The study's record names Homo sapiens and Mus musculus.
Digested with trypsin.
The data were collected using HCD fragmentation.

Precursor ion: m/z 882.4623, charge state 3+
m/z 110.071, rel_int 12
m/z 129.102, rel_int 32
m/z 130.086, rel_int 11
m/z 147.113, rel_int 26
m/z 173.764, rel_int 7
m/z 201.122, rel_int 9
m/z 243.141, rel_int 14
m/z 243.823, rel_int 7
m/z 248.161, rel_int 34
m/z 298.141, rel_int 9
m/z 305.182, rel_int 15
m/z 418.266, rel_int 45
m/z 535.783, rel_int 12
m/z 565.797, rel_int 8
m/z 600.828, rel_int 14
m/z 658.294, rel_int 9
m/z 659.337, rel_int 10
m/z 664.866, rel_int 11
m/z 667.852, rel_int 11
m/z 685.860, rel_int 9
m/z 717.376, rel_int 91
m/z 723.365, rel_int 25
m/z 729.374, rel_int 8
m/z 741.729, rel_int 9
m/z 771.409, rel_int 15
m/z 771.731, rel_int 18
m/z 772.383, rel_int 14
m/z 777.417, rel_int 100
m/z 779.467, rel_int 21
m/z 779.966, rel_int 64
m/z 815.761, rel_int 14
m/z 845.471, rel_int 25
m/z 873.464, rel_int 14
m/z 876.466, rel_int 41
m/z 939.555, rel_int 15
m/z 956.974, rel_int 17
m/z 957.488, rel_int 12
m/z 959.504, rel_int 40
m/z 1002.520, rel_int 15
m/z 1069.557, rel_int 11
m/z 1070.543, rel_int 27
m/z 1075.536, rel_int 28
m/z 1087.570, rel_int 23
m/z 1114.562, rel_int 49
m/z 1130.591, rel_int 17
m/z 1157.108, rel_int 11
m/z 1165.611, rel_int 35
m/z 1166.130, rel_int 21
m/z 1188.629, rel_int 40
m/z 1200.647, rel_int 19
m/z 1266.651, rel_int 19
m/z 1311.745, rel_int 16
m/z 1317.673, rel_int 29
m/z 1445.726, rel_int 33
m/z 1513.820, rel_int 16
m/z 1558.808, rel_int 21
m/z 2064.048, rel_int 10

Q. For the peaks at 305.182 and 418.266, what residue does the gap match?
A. Taking the difference yields 113.084, in agreement with leucine or isoleucine (L/I), residue mass 113.084.

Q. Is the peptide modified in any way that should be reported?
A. No, nothing to report.

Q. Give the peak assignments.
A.
  147.113 y1
  248.161 y2
  305.182 y3
  418.266 y4
  717.376 y7
  845.471 y8
  959.504 y9
  1087.570 y10
  1200.647 y11
  600.828 y11²⁺
  664.866 y12²⁺
  729.374 y13²⁺
  1165.611 y20²⁺
  815.761 y21³⁺
  1266.651 y22²⁺
  201.122 b2
  1075.536 b9
  1188.629 b10
  1317.673 b11
  659.337 b11²⁺
  1445.726 b12
  723.365 b12²⁺
  1558.808 b13
  1114.562 b19²⁺
  129.102 y1-H2O
  130.086 y1-NH3
  1069.557 y10-H2O
  1070.543 y10-NH3
  535.783 y10-NH3²⁺
  777.417 y14-NH3²⁺
  1157.108 y20-NH3²⁺
  298.141 b3-H2O
  876.466 precursor-H2O³⁺

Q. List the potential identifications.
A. LSDPTYRELIEQLQNKPSDLGTK (firm)